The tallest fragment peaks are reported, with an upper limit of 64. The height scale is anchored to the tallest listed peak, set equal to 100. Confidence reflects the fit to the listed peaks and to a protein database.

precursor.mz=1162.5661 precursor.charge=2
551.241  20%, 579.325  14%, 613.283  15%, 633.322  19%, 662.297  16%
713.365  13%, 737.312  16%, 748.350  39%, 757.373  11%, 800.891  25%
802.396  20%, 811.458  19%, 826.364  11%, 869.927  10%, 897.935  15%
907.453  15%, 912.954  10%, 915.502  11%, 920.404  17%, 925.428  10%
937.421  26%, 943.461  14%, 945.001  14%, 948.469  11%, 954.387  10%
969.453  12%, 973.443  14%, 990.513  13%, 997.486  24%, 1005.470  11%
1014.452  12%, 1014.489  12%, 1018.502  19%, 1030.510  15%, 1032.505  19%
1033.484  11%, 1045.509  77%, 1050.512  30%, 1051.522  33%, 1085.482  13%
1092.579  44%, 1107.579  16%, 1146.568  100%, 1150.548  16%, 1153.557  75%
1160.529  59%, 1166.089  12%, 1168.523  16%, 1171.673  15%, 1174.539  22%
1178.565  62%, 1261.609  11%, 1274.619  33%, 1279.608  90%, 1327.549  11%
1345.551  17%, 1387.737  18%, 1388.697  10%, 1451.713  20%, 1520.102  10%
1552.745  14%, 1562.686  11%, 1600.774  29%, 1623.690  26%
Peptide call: TYNTAADSLLQTPTVDSENGVK
Posterior probability: 0.90
Modified residues: none
Molecular formula: C98H158N26O39
Mass error: -0.1 ppm
Intensity explained: 48%
Bonds covered: 10 of 21
Labelled peaks: y6 = 633.322; y7 = 748.350; y9 = 948.469; y10 = 1045.509; y11 = 1146.568; y12 = 1274.619; y20^2+ = 1030.510; b5 = 551.241; b7 = 737.312; b9 = 937.421; b10 = 1050.512; b11 = 1178.565; b12 = 1279.608; b9-NH3 = 920.404; b10-H2O = 1032.505; b10-NH3 = 1033.484; b12-H2O = 1261.609; p-H2O^2+ = 1153.557; b10 13C = 1051.522

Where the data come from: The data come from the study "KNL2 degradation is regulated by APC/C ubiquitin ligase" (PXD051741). Sample organism: Arabidopsis thaliana. Conditions of this sample: extract: IgG bead affinity purification, in-gel tryptic digest. Peptides were produced with trypsin as the protease. Source instrument: maXis.